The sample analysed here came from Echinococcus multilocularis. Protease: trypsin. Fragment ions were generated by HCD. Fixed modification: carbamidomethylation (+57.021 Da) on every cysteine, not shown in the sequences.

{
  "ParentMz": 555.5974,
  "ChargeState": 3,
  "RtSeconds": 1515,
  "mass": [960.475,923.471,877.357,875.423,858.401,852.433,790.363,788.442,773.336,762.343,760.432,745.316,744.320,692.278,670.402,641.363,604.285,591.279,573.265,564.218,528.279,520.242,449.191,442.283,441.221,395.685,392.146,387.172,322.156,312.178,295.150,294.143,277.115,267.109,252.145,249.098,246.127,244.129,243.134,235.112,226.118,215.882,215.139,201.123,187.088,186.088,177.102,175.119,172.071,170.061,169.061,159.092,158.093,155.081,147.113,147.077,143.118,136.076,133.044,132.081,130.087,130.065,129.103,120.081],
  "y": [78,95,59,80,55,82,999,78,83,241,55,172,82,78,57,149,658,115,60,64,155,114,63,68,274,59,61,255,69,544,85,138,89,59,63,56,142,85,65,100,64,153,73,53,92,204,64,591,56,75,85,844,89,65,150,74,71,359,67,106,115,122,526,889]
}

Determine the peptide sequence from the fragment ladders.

The 3+ precursor ion, m/z 555.5974, has neutral mass 1663.770 Da.

The y series is read from the C-terminus and starts from water plus a proton (19.018):
y1 175.119: +156.101 = R
y2 312.178: +137.059 = H
y3 441.221: +129.043 = E
y4 604.285: +163.064 = Y
y5 790.363: +186.078 = W
y7 960.475: +170.112 = a gap that fits A + V, or G + L/I (order open)
The whole peptide (MH+) lies 704.30 above the last y ion, matching a stretch of undetermined residues

Series: b; read from: N-terminus; start: a proton (1.007):
b2 244.129: +243.122 = a gap that fits D + K, or R + S (order open)
b4 520.242: +276.113 = a gap that fits E + F (order open)
b5 591.279: +71.037 = A
b7 762.343: +171.064 = a gap that fits G + N (order open)
b8 875.423: +113.080 = L/I

Between the cleavages of b 591.279 and y 960.475, by the precursor mass: 114.03 = N
Between the cleavages of b 762.343 and y 960.475, by the precursor mass: 57.03 = G

These steps get as far as [243.122 Da][276.113 Da]ANGLWYEHR, leaving the gaps open. Leu and Ile weigh the same, so both are written L.

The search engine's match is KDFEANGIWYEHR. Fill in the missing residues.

Gap 243.122 -> KD (243.122)
Gap 276.113 -> FE (276.111)
The peptide's calculated mass is 1663.774 Da.

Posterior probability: 99%
Annotated peaks:
- y5+, 790.36
- immonium F, 120.08
- immonium W, 159.09
- y4+, 604.29
- y1+, 175.12
- y2+, 312.18
- immonium Y, 136.08
- y3+, 441.22
- y5-NH3++, 387.17
- b7+, 762.34
- int. AN, 186.09
- b7-NH3+, 745.32
- b5+, 591.28
- b4+, 520.24
- y1-NH3+, 158.09
- y2-NH3+, 295.15
- b2+, 244.13
- y5-NH3+, 773.34
- b8+, 875.42
- y7+, 960.48
- b2-H2O+, 226.12
- int. DFE, 392.15
- b5-H2O+, 573.27
- int. EH, 267.11
- y5++, 395.69
- int. NG, 172.07
- int. EH-H2O, 249.10
- b8-NH3+, 858.40